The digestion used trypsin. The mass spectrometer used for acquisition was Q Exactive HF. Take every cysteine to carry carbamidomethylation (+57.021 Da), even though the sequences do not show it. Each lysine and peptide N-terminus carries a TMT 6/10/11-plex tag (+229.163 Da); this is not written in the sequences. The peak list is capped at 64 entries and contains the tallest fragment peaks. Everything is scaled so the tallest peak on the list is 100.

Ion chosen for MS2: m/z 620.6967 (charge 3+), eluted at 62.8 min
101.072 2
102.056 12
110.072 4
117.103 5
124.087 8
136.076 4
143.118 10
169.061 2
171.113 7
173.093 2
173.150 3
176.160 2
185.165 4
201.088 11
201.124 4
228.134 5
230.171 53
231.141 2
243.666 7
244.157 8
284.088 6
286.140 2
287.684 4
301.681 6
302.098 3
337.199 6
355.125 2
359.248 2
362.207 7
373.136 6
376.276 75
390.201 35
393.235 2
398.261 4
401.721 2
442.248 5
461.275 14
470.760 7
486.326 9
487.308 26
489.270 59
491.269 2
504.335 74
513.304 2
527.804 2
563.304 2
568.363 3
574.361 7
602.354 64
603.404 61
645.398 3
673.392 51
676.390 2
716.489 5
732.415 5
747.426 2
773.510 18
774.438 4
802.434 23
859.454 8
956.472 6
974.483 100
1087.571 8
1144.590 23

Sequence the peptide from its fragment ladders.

The precursor, m/z 620.6967 with charge state 3+, has neutral mass 1859.068 Da.

y ladder from the C-terminus, baseline water + proton = 19.018:
y1 376.276: +357.258 = K(+229.16)
y2 504.335: +128.059 = Q
y3 603.404: +99.069 = V
y4 716.489: +113.085 = L/I
y5 773.510: +57.021 = G
Spacing between the final y ion and MH+: 1086.57 = a stretch of undetermined residues

Beginning at a proton (1.007), read the b ions from the N-terminus:
b1 390.201: +389.194 = C(+57.02) with the terminal +229.16
b2 489.270: +99.069 = V
b3 602.354: +113.084 = L/I
b4 673.392: +71.038 = A
b5 802.434: +129.042 = E
b6 859.454: +57.020 = G
b7 974.483: +115.029 = D
b8 1087.571: +113.088 = L/I
b9 1144.590: +57.019 = G

The matching peptide is CVIAEGDLGIVQK; 1859.059 Da is its calculated mass. The masses do not tell L from I, so that choice is not read from the ladders.

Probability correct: 99%
Ion assignments: {"b7": 974.483, "y1": 376.276, "y2": 504.335, "b3": 602.354, "y3": 603.404, "b2": 489.270, "whole tag": 230.171, "b4": 673.392, "b1": 390.201, "y2-NH3": 487.308, "b5": 802.434, "b9": 1144.590, "y5": 773.510, "a2": 461.275, "imm. E": 102.056, "int(AE)": 201.088, "int(LG-CO)": 143.118, "y2-H2O": 486.326, "b6": 859.454, "b8": 1087.571, "y2-NH3^2": 244.157, "a1": 362.207, "a3": 574.361, "int(LG)": 171.113, "int(AEGD)": 373.136, "b7-H2O": 956.472, "int(EGD-H2O)": 284.088, "int(VQ)": 228.134, "y4": 716.489, "a5": 774.438, "int(EGD)": 302.098, "a4": 645.398, "imm. Q": 101.072, "y1-NH3": 359.248, "int(GDL)": 286.140, "int(AE-CO)": 173.093}